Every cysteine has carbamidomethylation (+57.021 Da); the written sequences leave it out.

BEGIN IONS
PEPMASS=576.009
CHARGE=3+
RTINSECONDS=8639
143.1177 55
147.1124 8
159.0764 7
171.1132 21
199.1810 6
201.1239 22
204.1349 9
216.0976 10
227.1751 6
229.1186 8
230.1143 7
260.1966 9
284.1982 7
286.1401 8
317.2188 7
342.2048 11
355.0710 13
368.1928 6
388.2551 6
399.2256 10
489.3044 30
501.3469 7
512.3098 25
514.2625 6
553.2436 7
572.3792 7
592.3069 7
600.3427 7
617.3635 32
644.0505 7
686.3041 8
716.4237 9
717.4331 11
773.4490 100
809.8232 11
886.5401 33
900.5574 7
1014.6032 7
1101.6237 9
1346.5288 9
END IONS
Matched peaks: 147.1124 y1; 260.1966 y2; 388.2551 y3; 489.3044 y4; 617.3635 y5; 716.4237 y6; 773.4490 y7; 886.5401 y8; 1014.6032 y9; 1101.6237 y10; 171.1132 b2; 284.1982 b3; 399.2256 b4; 512.3098 b5; 600.3427 y5-17; 143.1177 a2; 199.1810 int LL-28; 201.1239 int LS; 216.0976 int SQ; 227.1751 int LL; 229.1186 int LD; 230.1143 int QT; 342.2048 int LLD
Assignment: GLLDLLSQLGVQTQIK (confidence 99%)
Modifications: none | Share of listed intensity explained: 76% | Backbone bonds with an ion: 14 of 15 | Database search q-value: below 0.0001 | Source protein: 3-phosphoshikimate 1-carboxyvinyltransferase (B9G79_02035, A0A1Z3N4W2) | Position in protein: 98-113 | Protein's organism: Bdellovibrio bacteriovorus | Order taken from the database: G1-L2

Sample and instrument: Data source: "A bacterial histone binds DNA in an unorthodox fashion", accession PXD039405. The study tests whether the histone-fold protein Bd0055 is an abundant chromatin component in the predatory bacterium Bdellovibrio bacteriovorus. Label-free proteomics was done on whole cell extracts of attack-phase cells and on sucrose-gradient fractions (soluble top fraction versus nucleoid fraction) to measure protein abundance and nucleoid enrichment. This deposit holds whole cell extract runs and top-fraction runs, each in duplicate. Recorded for this sample: organism: Bdellovibrio bacteriovorus; material: cells; extract: whole cell extract; method: Q Exactive, HCD, 120 min gradient. The protein sample was treated with trypsin for digestion. MS/MS fragmentation: HCD.